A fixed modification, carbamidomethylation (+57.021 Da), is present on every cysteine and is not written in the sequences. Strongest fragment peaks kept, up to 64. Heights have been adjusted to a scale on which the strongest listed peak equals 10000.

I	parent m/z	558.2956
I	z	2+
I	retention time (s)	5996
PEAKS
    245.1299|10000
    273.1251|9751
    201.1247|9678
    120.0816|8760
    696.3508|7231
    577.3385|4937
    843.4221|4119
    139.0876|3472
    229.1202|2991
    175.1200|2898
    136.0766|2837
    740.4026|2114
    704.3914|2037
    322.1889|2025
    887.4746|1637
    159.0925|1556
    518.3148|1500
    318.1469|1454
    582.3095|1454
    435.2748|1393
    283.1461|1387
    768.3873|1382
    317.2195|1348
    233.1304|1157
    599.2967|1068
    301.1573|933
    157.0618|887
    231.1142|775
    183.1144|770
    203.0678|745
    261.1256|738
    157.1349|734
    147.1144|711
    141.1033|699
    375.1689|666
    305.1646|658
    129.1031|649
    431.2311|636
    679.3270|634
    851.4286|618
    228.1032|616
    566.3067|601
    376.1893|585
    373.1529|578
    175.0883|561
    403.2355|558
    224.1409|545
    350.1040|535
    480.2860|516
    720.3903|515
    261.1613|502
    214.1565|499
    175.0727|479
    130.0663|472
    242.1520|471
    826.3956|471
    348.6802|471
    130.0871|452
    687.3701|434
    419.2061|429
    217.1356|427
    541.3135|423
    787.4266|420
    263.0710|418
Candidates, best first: {"DLFYPYGLK": "99%"}
Mods: none | Chemical formula: C56H78N10O14 | Calculated monoisotopic mass: 1114.5699 Da | Cleavages seen: 6 of 8 | Protein match: acid phosphatase (101745576, A0A8R2AJB4) | Organism: Bombyx mori | Neutral mass: 1114.577 Da | Residues the ladder does not order: D1-L2, G7-L8
Annotated peaks: 201.1247 (a2), 120.0816 (F immonium), 577.3385 (y5), 229.1202 (b2), 136.0766 (Y immonium), 740.4026 (y6), 887.4746 (y7), 318.1469 (internal-PYG), 317.2195 (y3), 147.1144 (y1), 129.1031 (y1-18), 431.2311 (internal-PYGL), 376.1893 (b3), 480.2860 (y4), 130.0871 (y1-17)
Probably co-isolated: SDM(+15.99)WM(+15.99)IFR [z=2] - 175.1200 (y1), 203.0678 (b2), 322.1889 (y2), 350.1040 (b3), 435.2748 (y3), 582.3095 (y4), 768.3873 (y5)

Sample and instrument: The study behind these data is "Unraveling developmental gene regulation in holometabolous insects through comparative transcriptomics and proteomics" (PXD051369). Sample organism: Bombyx mori. The enzyme used for digestion was trypsin. How were the spectra acquired? On Orbitrap Exploris 480, using HCD.